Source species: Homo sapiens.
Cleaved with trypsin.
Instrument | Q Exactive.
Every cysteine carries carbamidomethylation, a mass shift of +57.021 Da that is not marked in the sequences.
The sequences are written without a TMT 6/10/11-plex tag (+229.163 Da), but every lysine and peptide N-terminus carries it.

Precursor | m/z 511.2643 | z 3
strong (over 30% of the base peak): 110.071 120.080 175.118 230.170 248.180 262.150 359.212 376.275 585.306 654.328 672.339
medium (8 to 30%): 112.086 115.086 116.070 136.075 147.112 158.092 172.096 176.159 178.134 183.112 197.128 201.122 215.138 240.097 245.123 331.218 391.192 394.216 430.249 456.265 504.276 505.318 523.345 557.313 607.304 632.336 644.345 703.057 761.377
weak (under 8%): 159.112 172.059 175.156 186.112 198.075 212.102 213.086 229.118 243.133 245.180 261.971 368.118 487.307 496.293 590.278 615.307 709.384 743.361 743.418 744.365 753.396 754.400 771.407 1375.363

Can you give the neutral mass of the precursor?
A neutral mass of 1530.771 Da follows from (m/z − 1.00728) × 3.

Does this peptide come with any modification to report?
No.

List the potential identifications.
EPESVEQLESR
Reliability: 99%

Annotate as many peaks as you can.
112.086,R-NH3 immonium
158.092,y1-NH3
175.118,y1
201.122,int VE-CO
215.138,int LE-CO
229.118,int VE
230.170,intact tag
243.133,int LE
245.123,y2-NH3
262.150,y2
331.218,a1
359.212,b1
391.192,y3
456.265,b2
504.276,y4
557.313,a3
585.306,b3
615.307,y5-NH3
632.336,y5
644.345,a4
654.328,b4-H2O
672.339,b4
743.361,y6-H2O
753.396,b5-H2O
761.377,y6
771.407,b5